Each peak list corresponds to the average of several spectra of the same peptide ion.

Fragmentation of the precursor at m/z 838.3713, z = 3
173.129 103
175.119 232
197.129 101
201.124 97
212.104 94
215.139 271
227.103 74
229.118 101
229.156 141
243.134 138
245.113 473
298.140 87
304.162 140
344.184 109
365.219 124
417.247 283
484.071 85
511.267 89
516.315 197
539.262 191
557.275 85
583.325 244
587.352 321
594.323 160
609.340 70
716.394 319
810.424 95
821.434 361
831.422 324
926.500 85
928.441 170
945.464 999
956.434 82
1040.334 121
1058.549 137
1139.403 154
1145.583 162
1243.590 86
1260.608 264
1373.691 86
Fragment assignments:
175.119 → y1 +R
304.162 → y2 +E
417.247 → y3 +I
516.315 → y4 +V
587.352 → y5 +A
716.394 → y6 +E
831.422 → y7 +D
945.464 → y8 +N
1058.549 → y9 +I
1145.583 → y10 +S
1260.608 → y11 +D
1373.691 → y12 +L
243.134 → b2 +EL
557.275 → b5 +AGW
928.441 → y8-17
1243.590 → y11-17
539.262 → b5-18
215.139 → a2
173.129 → internal SI-28
201.124 → internal SI
229.118 → internal LD
Proposed peptide: ELAGWM[Oxidation]C[Cysteinyl]DVLDSINDEAVIER 0.99
Mods: oxidation on M6 and cysteinylation on C7; Calculated mass: 2512.0920 Da; Backbone bonds with an ion: 14 of 20; Species: Escherichia coli; Order not shown by the fragments: E1-L2, A3-W5, M6-V9

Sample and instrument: Sample origin: Escherichia coli. Precursors were fragmented using HCD.